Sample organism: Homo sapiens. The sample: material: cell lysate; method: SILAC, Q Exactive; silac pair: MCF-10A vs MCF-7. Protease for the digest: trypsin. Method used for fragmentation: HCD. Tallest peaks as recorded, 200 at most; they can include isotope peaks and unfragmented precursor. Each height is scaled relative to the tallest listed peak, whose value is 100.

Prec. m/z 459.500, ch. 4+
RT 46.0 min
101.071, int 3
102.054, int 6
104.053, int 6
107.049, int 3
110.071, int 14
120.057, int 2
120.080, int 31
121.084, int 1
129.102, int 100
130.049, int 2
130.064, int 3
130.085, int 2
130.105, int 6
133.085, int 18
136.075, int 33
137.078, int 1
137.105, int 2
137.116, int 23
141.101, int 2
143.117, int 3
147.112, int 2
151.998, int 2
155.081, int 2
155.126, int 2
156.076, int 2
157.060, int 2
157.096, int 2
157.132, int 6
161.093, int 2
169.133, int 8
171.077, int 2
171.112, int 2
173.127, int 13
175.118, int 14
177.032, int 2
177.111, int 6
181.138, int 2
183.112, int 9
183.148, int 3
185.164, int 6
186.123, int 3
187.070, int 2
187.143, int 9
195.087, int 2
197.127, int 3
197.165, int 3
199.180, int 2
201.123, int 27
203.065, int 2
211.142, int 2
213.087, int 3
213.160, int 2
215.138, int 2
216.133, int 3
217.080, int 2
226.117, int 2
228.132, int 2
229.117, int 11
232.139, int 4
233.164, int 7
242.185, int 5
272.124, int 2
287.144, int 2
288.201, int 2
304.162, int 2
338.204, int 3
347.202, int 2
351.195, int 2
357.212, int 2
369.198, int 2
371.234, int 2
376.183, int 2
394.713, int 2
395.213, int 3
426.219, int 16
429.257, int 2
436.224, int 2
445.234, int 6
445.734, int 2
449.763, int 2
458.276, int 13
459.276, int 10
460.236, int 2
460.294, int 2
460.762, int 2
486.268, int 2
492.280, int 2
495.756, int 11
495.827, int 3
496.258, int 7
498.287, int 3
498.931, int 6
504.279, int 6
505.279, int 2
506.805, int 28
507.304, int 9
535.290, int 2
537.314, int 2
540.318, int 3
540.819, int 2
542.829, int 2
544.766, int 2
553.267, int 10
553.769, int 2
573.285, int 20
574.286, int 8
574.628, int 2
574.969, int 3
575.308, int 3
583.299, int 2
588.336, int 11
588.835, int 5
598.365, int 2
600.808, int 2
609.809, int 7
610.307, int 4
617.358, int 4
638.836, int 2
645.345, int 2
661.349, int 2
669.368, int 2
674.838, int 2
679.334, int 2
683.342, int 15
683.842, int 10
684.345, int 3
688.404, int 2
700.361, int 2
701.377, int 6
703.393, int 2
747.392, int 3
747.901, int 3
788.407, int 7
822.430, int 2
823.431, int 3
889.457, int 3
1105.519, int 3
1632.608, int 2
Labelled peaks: 120.080 (imm(F)) | 201.123 (a2) | 573.285 (y5) | 426.219 (y4) | 683.342 (y12^2) | 110.071 (imm(H)) | 175.118 (y1) | 495.756 (y9^2) | 229.117 (b2) | 553.267 (y10^2) | 683.842 (y12^2 isotope) | 574.286 (y5 isotope) | 609.809 (y11^2) | 788.407 (y7) | 496.258 (y9^2 isotope) | 504.279 (int DLKF) | 445.234 (y8^2) | 701.377 (y6) | 617.358 (b5) | 232.139 (y2) | 610.307 (y11^2 isotope) | 747.392 (y13^2) | 1105.519 (y10) | 684.345 (y12^2 2nd isotope) | 747.901 (y13^2 isotope) | 889.457 (y8) | 553.769 (y10^2 isotope) | 505.279 (int DLKF isotope) | 822.430 (b15-NH3^2) | 351.195 (y6^2) | 674.838 (y12-NH3^2) | 574.628 (y15^3) | 544.766 (y10-NH3^2) | 376.183 (int FID) | 600.808 (y11-H2O^2) | 287.144 (y5^2) | 436.224 (y8-H2O^2) | 369.198 (y3) | 535.290 (b14^3) | 445.734 (y8^2 isotope) | 357.212 (b6-NH3^2) | 394.713 (y7^2) | 121.084 (imm(F) isotope)
Possible sequences: {"IDLKFIDTTSKFGHGR": "very high"}
Elemental formula: C83H131N23O24; Matched intensity: 36%; Bonds covered: 15 of 15; From protein: Large ribosomal subunit protein uL3 (RPL3, P39023); Position in protein: 363-378; Protein's organism: Homo sapiens; Precursor neutral mass: 1833.971 Da; Stretches of unproven order: none